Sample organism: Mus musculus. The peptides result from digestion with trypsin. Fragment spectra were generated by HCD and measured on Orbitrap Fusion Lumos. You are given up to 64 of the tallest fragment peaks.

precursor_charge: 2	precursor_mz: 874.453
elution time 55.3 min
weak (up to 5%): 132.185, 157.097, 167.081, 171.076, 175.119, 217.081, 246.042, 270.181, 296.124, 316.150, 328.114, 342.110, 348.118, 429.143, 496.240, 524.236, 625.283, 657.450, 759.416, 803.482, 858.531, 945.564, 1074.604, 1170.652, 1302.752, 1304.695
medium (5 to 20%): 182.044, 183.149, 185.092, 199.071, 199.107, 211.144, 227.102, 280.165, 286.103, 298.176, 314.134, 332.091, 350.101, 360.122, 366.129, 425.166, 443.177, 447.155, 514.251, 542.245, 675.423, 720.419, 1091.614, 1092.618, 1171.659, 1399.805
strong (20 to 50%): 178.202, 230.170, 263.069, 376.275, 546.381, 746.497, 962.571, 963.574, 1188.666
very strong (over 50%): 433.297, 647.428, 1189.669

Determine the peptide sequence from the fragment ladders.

The 2+ precursor at m/z 874.453 corresponds to a neutral mass of 1746.891 Da.

y series, C-terminal end first, starting from the mass of water plus a proton (19.018):
y1 376.275: +357.257 = K(+229.16)
y2 433.297: +57.022 = G
y3 546.381: +113.084 = L/I
y4 647.428: +101.047 = T
y5 746.497: +99.069 = V
y7 962.571: +216.074 = possibly D + T, or E + S (order not shown)
y8 1091.614: +129.043 = E
y9 1188.666: +97.052 = P
Going from the last y ion to the whole peptide (MH+): 559.23 = an open gap

Reading from the N-terminal end, the b series starts at a proton (1.007):
b2 263.069: +262.062 = possibly D + M(+15.99), or M + M (order not shown)
b3 350.101: +87.032 = S
b4 447.155: +97.054 = P

b 447.155 plus y 1188.666 differs from the neutral mass plus two protons by 113.09 = L/I

Putting the steps together: <gap 262.062>SPLPE<gap 216.074>VTLGK[TMT6plex]. This is not a full sequence. Read L as L or I.

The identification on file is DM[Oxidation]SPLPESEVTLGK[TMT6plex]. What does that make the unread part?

262.062: DM[Oxidation], 262.062 by calculation
216.074: SE, 216.075 by calculation
Calculated mass 1746.891 Da; observed 1746.891 Da.

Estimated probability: 0.99
Ion assignments:
y(1)	376.275
y(2)	433.297
y(3)	546.381
y(4)	647.428
y(5)	746.497
y(7)	962.571
y(8)	1091.614
y(9)	1188.666
b(2)	263.069
b(3)	350.101
b(4)	447.155
y(9)-H2O	1170.652
b(2)-CH4SO	199.071
b(3)-CH4SO	286.103
b(3)-H2O	332.091
b(4)-H2O	429.143
b(5)-CH4SO	496.240
int SP-CO	157.097
int SP-H2O	167.081
int PL-CO	183.149
int SP	185.092
int PE-CO	199.107
int PL	211.144
int ES	217.081
int PE	227.102
int SPL-H2O	280.165
int PES-H2O	296.124
int SPL	298.176
int PES	314.134
int SEV	316.150
int PESE	443.177
int PESEV	542.245
whole tag	230.170
y(7) isotope	963.574
y(8) isotope	1092.618